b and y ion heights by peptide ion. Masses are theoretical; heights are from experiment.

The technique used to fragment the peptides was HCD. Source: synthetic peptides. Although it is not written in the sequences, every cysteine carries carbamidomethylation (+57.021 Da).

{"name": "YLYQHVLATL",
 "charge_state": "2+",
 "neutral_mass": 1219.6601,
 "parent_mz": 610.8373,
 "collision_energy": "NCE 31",
 "peaks": {"132.102": [483, "y1"], "233.150": [1000, "y2"], "277.155": [545, "b2"], "304.187": [83, "y3"], "353.171": [43, "b5^2"], "402.706": [127, "b6^2"], "440.218": [43, "b3"], "459.248": [79, "b7^2"], "545.290": [55, "b9^2"], "568.277": [50, "b4"], "653.398": [96, "y6"], "705.336": [440, "b5"], "781.457": [43, "y7"], "804.404": [897, "b6"], "917.488": [551, "b7"], "944.520": [344, "y8"], "988.525": [548, "b8"], "1057.604": [84, "y9"], "1089.573": [74, "b9"]}}

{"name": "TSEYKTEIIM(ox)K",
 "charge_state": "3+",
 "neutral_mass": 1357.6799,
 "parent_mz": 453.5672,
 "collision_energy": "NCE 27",
 "peaks": {"147.113": [253, "y1"], "189.087": [512, "b2"], "294.148": [340, "y2"], "318.130": [22, "b3"], "407.232": [231, "y3"], "439.754": [130, "y7^2"], "520.316": [180, "y4"], "521.286": [513, "y8^2"], "585.807": [449, "y9^2"], "629.323": [1000, "y10^2"], "649.359": [146, "y5"], "750.407": [368, "y6"], "878.502": [87, "y7"]}}

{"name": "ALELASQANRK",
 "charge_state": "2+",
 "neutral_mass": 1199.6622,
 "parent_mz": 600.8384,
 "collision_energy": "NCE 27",
 "peaks": {"147.113": [39, "y1"], "185.128": [698, "b2"], "303.214": [57, "y2"], "314.171": [858, "b3"], "352.196": [36, "y6^2"], "387.714": [87, "y7^2"], "417.257": [116, "y3"], "427.255": [283, "b4"], "444.257": [415, "y8^2"], "488.294": [230, "y4"], "498.292": [171, "b5"], "508.778": [878, "y9^2"], "527.786": [31, "b10^2"], "565.320": [247, "y10^2"], "585.324": [45, "b6"], "616.353": [234, "y5"], "703.385": [992, "y6"], "713.383": [16, "b7"], "774.422": [1000, "y7"], "784.420": [32, "b8"], "887.506": [482, "y8"], "1016.548": [389, "y9"], "1054.564": [46, "b10"]}}

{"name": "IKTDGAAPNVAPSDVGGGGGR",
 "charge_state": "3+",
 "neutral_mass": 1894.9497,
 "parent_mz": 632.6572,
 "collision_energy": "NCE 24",
 "peaks": {"175.119": [2, "y1"], "242.186": [14, "b2"], "280.151": [6, "y7^2"], "289.162": [3, "y3"], "329.182": [2, "b7^2"], "337.664": [3, "y8^2"], "346.183": [10, "y4"], "377.708": [6, "b8^2"], "381.180": [2, "y9^2"], "403.205": [42, "y5"], "429.707": [771, "y10^2"], "434.730": [84, "b9^2"], "458.261": [5, "b4"], "460.226": [218, "y6"], "465.225": [142, "y11^2"], "484.264": [253, "b10^2"], "514.760": [4, "y12^2"], "519.783": [139, "b11^2"], "559.295": [70, "y7"], "568.309": [14, "b12^2"], "586.320": [39, "b6"], "611.825": [8, "b13^2"], "620.307": [55, "y14^2"], "655.826": [15, "y15^2"], "657.357": [87, "b7"], "669.338": [34, "b14^2"], "674.322": [51, "y8"], "718.873": [19, "b15^2"], "747.383": [8, "b16^2"], "754.409": [4, "b8"], "761.354": [69, "y9"], "775.894": [2, "b17^2"], "777.369": [2, "y18^2"], "804.405": [2, "b18^2"], "827.893": [5, "y19^2"], "858.406": [1000, "y10"], "861.426": [10, "b20^2"], "868.452": [158, "b9"], "929.444": [92, "y11"], "967.521": [108, "b10"], "1028.512": [7, "y12"], "1038.558": [252, "b11"], "1142.555": [3, "y13"], "1337.670": [8, "b14"]}}

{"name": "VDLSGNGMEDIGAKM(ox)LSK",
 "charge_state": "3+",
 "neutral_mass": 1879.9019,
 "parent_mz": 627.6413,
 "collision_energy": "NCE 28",
 "peaks": {"147.113": [32, "y1"], "215.103": [69, "b2"], "234.145": [10, "y2"], "328.187": [13, "b3"], "375.713": [3, "y7^2"], "415.219": [3, "b4"], "432.255": [14, "y8^2"], "494.264": [3, "y4"], "554.289": [10, "y10^2"], "619.810": [10, "y11^2"], "648.320": [28, "y12^2"], "693.396": [3, "y6"], "705.342": [29, "y13^2"], "733.853": [113, "y14^2"], "750.418": [29, "y7"], "777.369": [187, "y15^2"], "824.389": [46, "b16^2"], "833.911": [1000, "y16^2"], "863.502": [15, "y8"], "891.424": [72, "y17^2"], "978.529": [12, "y9"], "1018.415": [5, "b10"], "1107.571": [15, "y10"], "1295.633": [4, "y12"]}}

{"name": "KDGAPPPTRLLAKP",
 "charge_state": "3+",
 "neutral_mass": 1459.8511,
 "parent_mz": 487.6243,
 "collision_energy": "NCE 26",
 "peaks": {"116.071": [835, "y1"], "244.129": [94, "b2"], "244.166": [27, "y2"], "283.650": [9, "b6^2"], "301.151": [12, "b3"], "315.203": [7, "y3"], "372.188": [138, "b4"], "460.751": [9, "b9^2"], "469.241": [76, "b5"], "496.816": [50, "y9^2"], "517.293": [8, "b10^2"], "545.343": [295, "y10^2"], "573.835": [72, "b11^2"], "580.861": [11, "y11^2"], "609.354": [384, "b12^2"], "666.885": [217, "y13^2"], "673.401": [1000, "b13^2"], "895.572": [14, "y8"], "992.625": [22, "y9"], "1217.700": [26, "b12"]}}

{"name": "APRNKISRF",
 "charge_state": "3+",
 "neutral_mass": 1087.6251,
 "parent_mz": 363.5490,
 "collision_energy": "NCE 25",
 "peaks": {"166.086": [42, "y1"], "261.655": [119, "y4^2"], "284.172": [154, "b5^2"], "325.703": [44, "y5^2"], "340.714": [289, "b6^2"], "409.219": [753, "y3"], "439.241": [63, "b4"], "460.775": [129, "y7^2"], "509.301": [1000, "y8^2"], "522.303": [293, "y4"], "567.336": [273, "b5"]}}

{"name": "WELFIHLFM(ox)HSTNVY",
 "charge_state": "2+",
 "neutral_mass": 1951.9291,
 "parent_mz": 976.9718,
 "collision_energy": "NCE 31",
 "peaks": {"316.129": [1000, "b2"], "429.213": [620, "b3"], "576.282": [400, "b4"], "689.366": [101, "b5"], "720.331": [202, "y6"], "729.355": [312, "b11^2"], "779.879": [93, "b12^2"], "819.411": [236, "y13^2"], "826.425": [367, "b6"], "836.901": [988, "b13^2"], "886.435": [577, "b14^2"], "939.509": [295, "b7"], "1086.577": [75, "b8"], "1233.613": [98, "b9"], "1264.578": [459, "y10"]}}

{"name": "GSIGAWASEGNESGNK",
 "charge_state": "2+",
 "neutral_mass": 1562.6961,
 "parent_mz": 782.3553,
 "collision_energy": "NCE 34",
 "peaks": {"147.113": [559, "y1"], "258.145": [141, "b3"], "261.156": [200, "y2"], "315.166": [184, "b4"], "318.177": [199, "y3"], "405.209": [478, "y4"], "534.252": [184, "y5"], "572.283": [197, "b6"], "643.320": [252, "b7"], "648.295": [209, "y6"], "705.316": [514, "y7"], "834.359": [374, "y8"], "921.391": [864, "y9"], "992.428": [1000, "y10"], "1178.507": [582, "y11"], "1306.566": [285, "y13"]}}

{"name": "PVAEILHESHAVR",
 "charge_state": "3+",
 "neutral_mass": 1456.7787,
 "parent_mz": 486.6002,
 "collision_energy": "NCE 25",
 "peaks": {"175.119": [21, "y1"], "197.128": [132, "b2"], "380.721": [52, "b7^2"], "418.212": [64, "y7^2"], "445.243": [18, "b8^2"], "474.754": [71, "y8^2"], "482.283": [17, "y4"], "531.296": [72, "y9^2"], "569.315": [84, "y5"], "595.817": [100, "y10^2"], "631.336": [1000, "y11^2"], "642.341": [30, "b12^2"], "680.870": [349, "y12^2"], "698.358": [81, "y6"], "835.417": [30, "y7"]}}

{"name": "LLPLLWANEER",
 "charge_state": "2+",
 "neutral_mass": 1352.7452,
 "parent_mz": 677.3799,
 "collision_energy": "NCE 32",
 "peaks": {"175.119": [55, "y1"], "227.175": [119, "b2"], "304.162": [91, "y2"], "324.228": [368, "b3"], "402.685": [13, "y6^2"], "433.204": [17, "y3"], "437.312": [79, "b4"], "459.227": [20, "y7^2"], "515.769": [5, "y8^2"], "547.247": [134, "y4"], "550.396": [23, "b5"], "564.296": [570, "y9^2"], "618.284": [432, "y5"], "620.838": [22, "y10^2"], "736.476": [10, "b6"], "804.363": [1000, "y6"], "917.448": [889, "y7"], "1030.532": [253, "y8"], "1127.584": [624, "y9"], "1240.668": [3, "y10"]}}

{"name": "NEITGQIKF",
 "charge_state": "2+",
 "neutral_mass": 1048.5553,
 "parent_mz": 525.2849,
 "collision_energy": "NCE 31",
 "peaks": {"166.086": [187, "y1"], "244.093": [1000, "b2"], "294.181": [526, "y2"], "347.200": [44, "y6^2"], "357.177": [268, "b3"], "407.265": [163, "y3"], "458.225": [60, "b4"], "535.324": [36, "y4"], "592.345": [258, "y5"], "643.305": [52, "b6"], "693.393": [973, "y6"], "806.477": [758, "y7"], "935.520": [43, "y8"]}}

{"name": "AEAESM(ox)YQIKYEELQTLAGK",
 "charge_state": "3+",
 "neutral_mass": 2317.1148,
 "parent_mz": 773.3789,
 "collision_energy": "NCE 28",
 "peaks": {"147.113": [31, "y1"], "201.087": [1000, "b2"], "204.134": [124, "y2"], "272.124": [248, "b3"], "275.171": [158, "y3"], "365.727": [7, "y7^2"], "388.255": [59, "y4"], "401.167": [69, "b4"], "488.199": [12, "b5"], "489.303": [88, "y5"], "576.301": [7, "y10^2"], "617.362": [82, "y6"], "635.234": [15, "b6"], "640.348": [164, "y11^2"], "665.803": [5, "b11^2"], "696.890": [44, "y12^2"], "730.324": [4, "b12^2"], "730.446": [63, "y7"], "760.920": [36, "y13^2"], "794.845": [9, "b13^2"], "798.297": [5, "b7"], "842.451": [113, "y14^2"], "851.387": [6, "b14^2"], "859.488": [73, "y8"], "915.969": [68, "y15^2"], "926.356": [16, "b8"], "959.485": [328, "y16^2"], "988.531": [65, "y9"], "1024.006": [176, "y17^2"], "1039.440": [26, "b9"], "1059.525": [486, "y18^2"], "1124.046": [16, "y19^2"], "1151.594": [85, "y10"], "1279.689": [44, "y11"], "1392.773": [20, "y12"], "1520.832": [6, "y13"]}}